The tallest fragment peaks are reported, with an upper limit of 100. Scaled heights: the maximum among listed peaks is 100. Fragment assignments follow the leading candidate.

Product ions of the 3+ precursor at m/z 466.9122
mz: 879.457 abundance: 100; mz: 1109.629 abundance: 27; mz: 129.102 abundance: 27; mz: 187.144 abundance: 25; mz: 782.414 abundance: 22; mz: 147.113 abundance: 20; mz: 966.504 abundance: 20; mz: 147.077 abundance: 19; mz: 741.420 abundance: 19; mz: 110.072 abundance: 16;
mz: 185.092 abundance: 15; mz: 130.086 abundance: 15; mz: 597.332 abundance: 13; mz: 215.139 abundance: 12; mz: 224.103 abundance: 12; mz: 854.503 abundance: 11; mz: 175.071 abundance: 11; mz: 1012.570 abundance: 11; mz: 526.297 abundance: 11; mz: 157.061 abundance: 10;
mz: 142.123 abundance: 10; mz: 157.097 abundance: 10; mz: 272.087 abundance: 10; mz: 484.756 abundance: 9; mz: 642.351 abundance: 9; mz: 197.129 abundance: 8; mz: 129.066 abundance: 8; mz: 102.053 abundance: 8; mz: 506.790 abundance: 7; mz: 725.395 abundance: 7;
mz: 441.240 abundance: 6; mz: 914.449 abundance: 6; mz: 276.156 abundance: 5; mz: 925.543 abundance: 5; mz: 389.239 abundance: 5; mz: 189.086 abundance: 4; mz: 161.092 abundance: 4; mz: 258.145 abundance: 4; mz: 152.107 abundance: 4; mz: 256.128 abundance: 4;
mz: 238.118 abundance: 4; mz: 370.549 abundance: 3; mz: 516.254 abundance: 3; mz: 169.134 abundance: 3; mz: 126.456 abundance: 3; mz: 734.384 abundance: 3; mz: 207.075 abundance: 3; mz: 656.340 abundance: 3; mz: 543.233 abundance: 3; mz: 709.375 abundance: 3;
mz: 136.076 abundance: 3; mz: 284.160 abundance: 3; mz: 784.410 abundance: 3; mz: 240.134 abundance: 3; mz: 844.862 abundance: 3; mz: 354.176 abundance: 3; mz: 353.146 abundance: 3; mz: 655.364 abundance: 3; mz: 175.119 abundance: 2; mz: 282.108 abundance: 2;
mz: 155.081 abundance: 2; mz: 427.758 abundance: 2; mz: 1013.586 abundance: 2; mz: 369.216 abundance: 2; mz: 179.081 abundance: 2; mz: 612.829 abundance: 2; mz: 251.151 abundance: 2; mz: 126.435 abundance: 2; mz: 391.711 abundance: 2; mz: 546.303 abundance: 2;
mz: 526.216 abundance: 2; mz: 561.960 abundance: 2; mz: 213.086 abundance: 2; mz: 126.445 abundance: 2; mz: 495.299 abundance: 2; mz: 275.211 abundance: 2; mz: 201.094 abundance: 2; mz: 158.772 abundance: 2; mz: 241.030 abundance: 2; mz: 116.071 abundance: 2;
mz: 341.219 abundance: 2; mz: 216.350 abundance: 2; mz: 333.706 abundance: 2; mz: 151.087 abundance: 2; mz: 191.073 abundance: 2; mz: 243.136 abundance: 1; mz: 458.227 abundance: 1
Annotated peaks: E immonium 102.053 | H immonium 110.072 | y(1)-H2O 129.102 | y(1)-NH3 130.086 | a(2) 147.077 | y(1) 147.113 | b(2)-H2O 157.061 | b(2) 175.071 | int(PSA-H2O) 238.118 | int(PSA) 256.128 | b(3)-H2O 272.087 | y(2) 275.211 | y(10)+++ 370.549 | y(7)++ 427.758 | y(4)-H2O 495.299 | y(9)++ 506.790 | y(10)-H2O++ 546.303 | y(11)++ 612.829 | y(5) 642.351 | y(12)++ 656.340 | y(6) 741.420 | y(7) 854.503 | y(8) 925.543 | y(9) 1012.570 | y(10) 1109.629
First choice: SSDPSAIVEHTKK
Confidence in the match: 0.99
Could also be: none close
Mods: none; Calculated mass: 1397.7151 Da; Precursor error: -0.2 ppm; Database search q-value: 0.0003; From protein: glutamine--fructose-6-phosphate transaminase (isomerizing) (SMACR_00314, A0A8S9A5X9); Location: 278-290; Order not fixed by the main ion series: E9-T11

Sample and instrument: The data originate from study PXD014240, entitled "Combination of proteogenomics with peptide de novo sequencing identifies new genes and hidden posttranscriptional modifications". The analysed material came from Sordaria macrospora. The sample: strain: R19027 (wild type); genotype: wild type; genome: PRJNA391581; material: mycelium; time: 7 days; medium: BMM liquid medium; method: trypsin digestion, pH 8. Peptides were produced with trypsin as the protease.